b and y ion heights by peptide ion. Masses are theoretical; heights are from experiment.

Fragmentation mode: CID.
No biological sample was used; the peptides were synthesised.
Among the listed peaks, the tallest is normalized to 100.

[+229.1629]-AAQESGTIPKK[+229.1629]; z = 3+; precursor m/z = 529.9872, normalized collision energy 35
```
- 987.531: 9.00 "b8"
- 874.447: 18.99 "b7"
- 872.577: 2.00 "y6"
- 815.555: 2.00 "y5"
- 773.399: 7.00 "b6"
- 716.378: 23.00 "b5"
- 714.508: 6.00 "y4"
- 644.377: 5.00 "y10++"
- 629.346: 24.00 "b4"
- 606.843: 2.00 "b10++"
- 601.423: 100.00 "y3"
- 504.371: 18.01 "y2"
- 500.303: 17.00 "b3"
- 480.308: 37.01 "y7++"
- 436.792: 7.00 "y6++"
- 408.281: 4.00 "y5++"
- 376.276: 16.00 "y1"
- 372.244: 4.00 "b2"
- 357.757: 9.00 "y4++"
- 301.207: 36.01 "b1"
- 252.689: 1.00 "y2++"
```

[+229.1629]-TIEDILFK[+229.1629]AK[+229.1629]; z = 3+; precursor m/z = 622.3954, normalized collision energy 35
```
- 1064.723: 3.75 "y5"
- 1061.608: 3.75 "b7"
- 951.639: 8.75 "y4"
- 914.540: 10.00 "b6"
- 804.571: 7.50 "y3"
- 801.456: 12.50 "b5"
- 767.984: 30.00 "y9++"
- 745.455: 17.50 "b9++"
- 711.442: 16.25 "y8++"
- 709.937: 23.75 "b8++"
- 688.371: 68.75 "b4"
- 646.921: 20.00 "y7++"
- 589.407: 100.00 "y6++"
- 573.345: 11.25 "b3"
- 532.865: 20.00 "y5++"
- 476.323: 18.75 "y4++"
- 447.313: 18.75 "y2"
- 444.302: 5.00 "b2"
- 402.789: 8.75 "y3++"
- 376.276: 16.25 "y1"
- 331.218: 8.75 "b1"
```

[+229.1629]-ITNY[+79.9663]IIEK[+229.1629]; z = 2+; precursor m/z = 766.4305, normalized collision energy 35
```
- 1189.607: 100.00 "y7"
- 1156.585: 68.99 "b7"
- 1088.559: 36.01 "y6"
- 1027.543: 38.99 "b6"
- 974.516: 18.01 "y5"
- 914.459: 30.00 "b5"
- 801.375: 21.00 "b4"
- 731.486: 34.01 "y4"
- 618.402: 46.00 "y3"
- 595.307: 5.00 "y7++"
- 558.345: 17.00 "b3"
- 505.318: 54.00 "y2"
- 487.762: 9.00 "y5++"
- 444.302: 27.00 "b2"
- 376.276: 95.02 "y1"
- 343.254: 64.99 "b1"
```

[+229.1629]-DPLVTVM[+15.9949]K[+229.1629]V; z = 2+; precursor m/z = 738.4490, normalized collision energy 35
```
- 1131.701: 81.01 "y8"
- 1034.648: 2.00 "y7"
- 1001.554: 4.00 "b7"
- 921.564: 12.00 "y6"
- 854.518: 14.00 "b6"
- 822.496: 35.01 "y5"
- 755.450: 12.00 "b5"
- 721.448: 10.00 "y4"
- 679.910: 33.01 "b8++"
- 654.402: 40.99 "b4"
- 622.380: 15.00 "y3"
- 566.354: 8.00 "y8++"
- 555.334: 13.00 "b3"
- 475.344: 12.00 "y2"
- 442.250: 2.00 "b2"
- 345.197: 100.00 "b1"
```

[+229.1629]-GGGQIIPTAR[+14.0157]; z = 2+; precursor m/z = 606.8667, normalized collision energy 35
```
- 1024.599: 15.00 "b9"
- 953.562: 8.00 "b8"
- 926.542: 6.00 "y9"
- 869.520: 4.00 "y8"
- 812.499: 3.00 "y7"
- 755.461: 100.00 "b6"
- 684.440: 8.00 "y6"
- 642.377: 52.98 "b5"
- 571.356: 12.00 "y5"
- 529.293: 21.00 "b4"
- 458.272: 22.00 "y4"
- 401.235: 4.00 "b3"
- 344.213: 3.00 "b2"
- 287.192: 4.00 "b1"
- 260.172: 1.00 "y2"
- 189.135: 7.00 "y1"
```

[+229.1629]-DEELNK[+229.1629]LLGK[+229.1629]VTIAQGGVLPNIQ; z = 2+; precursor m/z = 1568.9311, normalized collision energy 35
```
- 1950.195: 3.00 "y17"
- 1927.183: 10.00 "b11"
- 1837.111: 3.00 "y16"
- 1828.115: 9.00 "b10"
- 1724.027: 5.00 "y15"
- 1667.005: 1.00 "y14"
- 1495.896: 33.01 "b22++"
- 1470.857: 4.00 "b9"
- 1439.354: 33.01 "b21++"
- 1413.835: 17.00 "b8"
- 1396.836: 5.00 "y22++"
- 1382.333: 2.00 "b20++"
- 1333.807: 100.00 "b19++"
- 1300.751: 11.00 "b7"
- 1277.265: 72.02 "b18++"
- 1267.794: 3.00 "y20++"
- 1227.730: 38.99 "b17++"
- 1210.679: 3.00 "y12"
- 1199.220: 8.00 "b16++"
- 1187.667: 7.00 "b6"
- 1170.709: 20.00 "b15++"
- 1154.230: 3.00 "y18++"
- 1106.680: 15.00 "b14++"
- 1071.161: 21.00 "b13++"
- 1014.619: 9.00 "b12++"
- 996.547: 2.00 "y10"
- 975.601: 1.00 "y17++"
- 964.095: 10.00 "b11++"
- 925.510: 2.00 "y9"
- 830.409: 1.00 "b5"
- 797.452: 1.00 "y8"
- 716.366: 1.00 "b4"
- 603.282: 2.00 "b3"
- 584.340: 2.00 "y5"
- 471.256: 3.00 "y4"
```